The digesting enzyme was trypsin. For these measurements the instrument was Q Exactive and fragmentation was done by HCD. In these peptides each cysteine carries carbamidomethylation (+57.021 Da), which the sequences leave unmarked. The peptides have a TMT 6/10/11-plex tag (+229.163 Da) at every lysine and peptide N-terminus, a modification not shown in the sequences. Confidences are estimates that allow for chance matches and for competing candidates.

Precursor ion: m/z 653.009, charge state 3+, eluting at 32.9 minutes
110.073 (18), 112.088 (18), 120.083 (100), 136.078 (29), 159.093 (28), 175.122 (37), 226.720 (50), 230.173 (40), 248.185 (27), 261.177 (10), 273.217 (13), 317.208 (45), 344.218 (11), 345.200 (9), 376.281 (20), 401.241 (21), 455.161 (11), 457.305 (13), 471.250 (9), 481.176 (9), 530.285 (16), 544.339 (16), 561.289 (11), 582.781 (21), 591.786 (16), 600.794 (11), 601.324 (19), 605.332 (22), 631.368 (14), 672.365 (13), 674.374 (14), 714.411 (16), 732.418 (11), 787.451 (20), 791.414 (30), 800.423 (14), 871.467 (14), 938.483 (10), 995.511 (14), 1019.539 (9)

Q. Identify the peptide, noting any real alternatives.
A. NLSSTTEGFWSETIR [secure, 99%]

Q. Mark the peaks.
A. 112.088 [R-NH3 immonium], 120.083 [F immonium], 159.093 [W immonium], 175.122 [y1], 230.173 [whole tag], 344.218 [b1], 457.305 [b2], 544.339 [b3], 605.332 [y5], 631.368 [b4], 714.411 [b5-H2O], 732.418 [b5], 791.414 [y6], 938.483 [y7], 995.511 [y8], 1019.539 [b8]